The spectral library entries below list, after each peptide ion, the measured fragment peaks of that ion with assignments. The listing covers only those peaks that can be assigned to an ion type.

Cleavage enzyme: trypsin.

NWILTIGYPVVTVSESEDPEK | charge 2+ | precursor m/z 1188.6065
129.101 36 y1-H2O
147.113 11 y1
159.092 8 imm. W
169.133 5 int. PV-CO
197.128 6 int. PV
201.123 5 int. VT
273.135 25 a2
301.130 60 b2
373.201 21 y3
414.214 70 b3
527.299 10 b4
610.334 31 b5-H2O
704.308 17 y6
920.385 28 y8
1019.469 10 y9
1120.522 31 y10
1219.583 16 y11
1415.692 100 y13
1578.769 18 y14
1635.768 71 y15
Certainty: confident, 99%